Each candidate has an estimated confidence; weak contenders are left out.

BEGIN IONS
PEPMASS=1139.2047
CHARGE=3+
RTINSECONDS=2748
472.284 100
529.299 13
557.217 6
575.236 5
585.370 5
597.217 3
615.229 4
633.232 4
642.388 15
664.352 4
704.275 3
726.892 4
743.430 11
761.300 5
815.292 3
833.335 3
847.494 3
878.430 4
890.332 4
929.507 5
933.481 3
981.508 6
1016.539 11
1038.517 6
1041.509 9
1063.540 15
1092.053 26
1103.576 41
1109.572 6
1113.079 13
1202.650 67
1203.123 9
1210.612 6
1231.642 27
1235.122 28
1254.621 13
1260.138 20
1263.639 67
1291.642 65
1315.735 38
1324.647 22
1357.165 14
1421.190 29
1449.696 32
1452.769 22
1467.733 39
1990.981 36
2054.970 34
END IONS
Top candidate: [Carbamidomethyl]-AESETGEEGPM[Oxidation]VTESDIQHIVSSWTGIPVEK [outside chance, 15%] or AESETGE[Carbamidomethyl]EGPM[Oxidation]VTESDIQHIVSSWTGIPVEK [outside chance, 15%] or AESE[Carbamidomethyl]TGEEGPM[Oxidation]VTESDIQHIVSSWTGIPVEK [outside chance, 15%] or AESETGEE[Carbamidomethyl]GPM[Oxidation]VTESDIQHIVSSWTGIPVEK [outside chance, 15%]
These differ only in where the modification sits.
Precursor neutral mass: 3414.592 Da
Assignments for the leading candidate: 472.284 y4 | 1202.650 y11 | 1263.639 y23++ | 1103.576 y10 | 1315.735 y12 | 1421.190 y26++ | 1235.122 y22++ | 1231.642 y23-CH4SO++ | 1452.769 y13 | 642.388 y6 | 1063.540 y19++ | 1113.079 y20++ | 1254.621 y23-H2O++ | 743.430 y7 | 1016.539 y9 | 1203.123 y22-CH4SO++ | 557.217 b5-H2O | 585.370 y5 | 929.507 y8 | 761.300 b7 | 575.236 b5 | 890.332 b8 | 726.892 y13++

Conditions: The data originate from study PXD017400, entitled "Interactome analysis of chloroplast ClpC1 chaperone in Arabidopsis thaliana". The analysed material came from Arabidopsis thaliana. Experimental condition: material: rosette leaf, StrepTactin affinity eluate. Enzyme: trypsin. The spectra were recorded on Q Exactive.